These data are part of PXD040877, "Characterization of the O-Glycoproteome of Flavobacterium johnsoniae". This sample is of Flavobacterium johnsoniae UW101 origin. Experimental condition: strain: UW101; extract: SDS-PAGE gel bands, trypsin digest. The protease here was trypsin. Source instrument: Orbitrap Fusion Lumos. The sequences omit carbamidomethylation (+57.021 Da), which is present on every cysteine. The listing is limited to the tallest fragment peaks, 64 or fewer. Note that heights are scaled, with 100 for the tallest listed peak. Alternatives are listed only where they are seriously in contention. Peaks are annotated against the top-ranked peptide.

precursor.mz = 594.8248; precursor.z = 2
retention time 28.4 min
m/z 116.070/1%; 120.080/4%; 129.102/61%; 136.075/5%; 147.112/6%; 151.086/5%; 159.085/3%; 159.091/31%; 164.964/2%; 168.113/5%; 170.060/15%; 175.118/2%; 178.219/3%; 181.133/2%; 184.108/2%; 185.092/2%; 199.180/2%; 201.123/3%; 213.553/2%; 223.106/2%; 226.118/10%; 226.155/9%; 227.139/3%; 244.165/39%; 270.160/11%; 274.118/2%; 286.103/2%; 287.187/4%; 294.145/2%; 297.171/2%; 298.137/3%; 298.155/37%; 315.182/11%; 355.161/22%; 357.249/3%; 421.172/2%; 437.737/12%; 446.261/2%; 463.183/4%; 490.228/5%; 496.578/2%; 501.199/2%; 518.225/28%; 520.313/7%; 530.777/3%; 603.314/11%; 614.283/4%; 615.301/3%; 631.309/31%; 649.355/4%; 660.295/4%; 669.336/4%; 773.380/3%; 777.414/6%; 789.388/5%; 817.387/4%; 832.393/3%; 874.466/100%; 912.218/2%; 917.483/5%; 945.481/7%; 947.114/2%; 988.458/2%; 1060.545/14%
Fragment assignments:
147.112	y1 +K
244.165	y2 +P
357.249	y3 +L
520.313	y4 +Y
649.355	y5 +E
777.414	y6 +Q
874.466	y7 +P
437.737	y7^2
1060.545	y8 +W
530.777	y8^2
315.182	b2 +KW
669.336	b5 +PQE
832.393	b6 +Y
945.481	b7 +L
129.102	y1-18
226.155	y2-18
227.139	y2-17
297.171	b2-18
298.155	b2-17
287.187	a2
917.483	a7
226.118	internal-PQ
355.161	internal-PQE
421.172	internal-QEY
518.225	internal-PQEY
631.309	internal-PQEYL
136.075	Imm-Y
159.091	Imm-W
Possible identities:
* KWPQEYLPK (99%)
Chemical formula: C58H85N13O14; Error: +1.0 ppm; Intensity explained: 79%; Bond coverage: 8 of 8; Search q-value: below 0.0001; Protein's organism: Flavobacterium johnsoniae; Measured neutral mass: 1187.635 Da; Order not fixed by the main ion series: none